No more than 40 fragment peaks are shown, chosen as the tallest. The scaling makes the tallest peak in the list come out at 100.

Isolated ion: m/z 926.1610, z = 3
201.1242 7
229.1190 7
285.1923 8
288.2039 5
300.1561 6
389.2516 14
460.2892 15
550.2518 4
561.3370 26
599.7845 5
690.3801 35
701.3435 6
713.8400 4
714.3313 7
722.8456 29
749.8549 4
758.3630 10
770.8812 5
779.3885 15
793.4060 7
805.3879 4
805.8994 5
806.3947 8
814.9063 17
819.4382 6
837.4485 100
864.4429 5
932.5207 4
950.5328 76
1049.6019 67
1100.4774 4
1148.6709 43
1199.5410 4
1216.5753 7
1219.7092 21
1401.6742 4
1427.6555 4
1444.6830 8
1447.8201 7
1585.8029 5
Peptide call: IK[Carbamyl]EDEDDKTVLDLAVVLFETATLR
Chance of being right: 80%
Alternative assignments: IKEDEDDK[Carbamyl]TVLDLAVVLFETATLR [10%]
Too few site-determining ions to place the modification firmly.
Source protein: Endoplasmin (HSP90B1, P14625) | Protein positions: 701-724 | Protein's organism: Homo sapiens
Peaks accounted for under the best match: internal TV = 201.12, internal LD = 229.12, b2 = 285.19, y2 = 288.20, internal DLA = 300.16, y3 = 389.25, y4 = 460.29, b9-18^2+ = 550.25, y5 = 561.34, b10-18^2+ = 599.78, y6 = 690.38, b12-18^2+ = 713.84, b12-17^2+ = 714.33, b12^2+ = 722.85, b13-17^2+ = 770.88, b13^2+ = 779.39, b14-18^2+ = 805.90, b14-17^2+ = 806.39, b14^2+ = 814.91, y7-18 = 819.44, y7 = 837.45, b15^2+ = 864.44, y8-18 = 932.52, y8 = 950.53, y9 = 1049.60, b9-17 = 1100.48, y10 = 1148.67, b10-17 = 1199.54, b10 = 1216.58, y11 = 1219.71, b12-17 = 1427.66, b12 = 1444.68, y13 = 1447.82

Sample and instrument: The sample was prepared from Homo sapiens. Sample details: strain: SH-SY5Y; material: cells; genotype: stably expressing Tau minigene; treatment: Tau minigene pre-mRNA probe pull-down; extract: RNA antisense purification after UV crosslinking. Peptides were produced with trypsin as the protease. Fragmentation: HCD; instrument: Q Exactive HF.